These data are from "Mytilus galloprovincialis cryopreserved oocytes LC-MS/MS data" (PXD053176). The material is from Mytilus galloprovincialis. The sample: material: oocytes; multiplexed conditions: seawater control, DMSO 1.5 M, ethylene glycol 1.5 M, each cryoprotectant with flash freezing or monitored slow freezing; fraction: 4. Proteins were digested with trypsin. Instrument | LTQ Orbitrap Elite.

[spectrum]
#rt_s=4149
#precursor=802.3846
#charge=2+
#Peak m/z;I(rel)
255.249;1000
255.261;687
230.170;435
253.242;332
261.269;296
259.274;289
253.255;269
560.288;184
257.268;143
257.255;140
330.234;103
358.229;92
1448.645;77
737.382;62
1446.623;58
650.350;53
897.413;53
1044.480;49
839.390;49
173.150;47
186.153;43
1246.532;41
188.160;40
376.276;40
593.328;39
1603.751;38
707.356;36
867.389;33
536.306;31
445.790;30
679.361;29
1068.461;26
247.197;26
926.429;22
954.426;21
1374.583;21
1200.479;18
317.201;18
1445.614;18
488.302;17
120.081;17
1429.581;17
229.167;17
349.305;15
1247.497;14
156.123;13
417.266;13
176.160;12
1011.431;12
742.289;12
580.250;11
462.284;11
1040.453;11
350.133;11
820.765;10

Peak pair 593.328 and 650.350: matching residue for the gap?
Delta = 57.022; match: glycine (G) (residue mass 57.021).

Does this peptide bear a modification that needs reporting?
Yes - a TMT 6/10/11-plex tag on the N-terminus, carbamidomethylation on C5, carbamidomethylation on C9 and a TMT 6/10/11-plex tag on K10.

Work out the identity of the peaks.
tag ion: 230.170
b(3): 560.288
a(1): 330.234
b(1): 358.229
y(5): 737.382
y(4): 650.350
y(6): 897.413
y(7): 1044.480
a(5): 839.390
y(9): 1246.532
y(1): 376.276
y(3): 593.328
precursor: 1603.751
b(4): 707.356
b(5): 867.389
y(2): 536.306
a(4): 679.361
b(8): 1068.461
a(6): 926.429
b(6): 954.426
F immonium: 120.081
a(2): 417.266

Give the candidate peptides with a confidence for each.
[TMT6plex]-QSDFC[Carbamidomethyl]SGGC[Carbamidomethyl]K[TMT6plex]
Match confidence: very strong, 99%

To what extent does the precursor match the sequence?
Referenced to the computed m/z of 802.3841, the error is +0.6 ppm.

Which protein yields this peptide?
Cathepsin D (MGAL_10B023626, A0A8B6D4C8), residues 262 to 271.

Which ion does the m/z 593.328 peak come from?
That's y(3) at m/z 593.328, in other words the last 3 residues (GCK), charge 1+.

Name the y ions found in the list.
y1, y2, y3, y4, y5, y6, y7 and y9.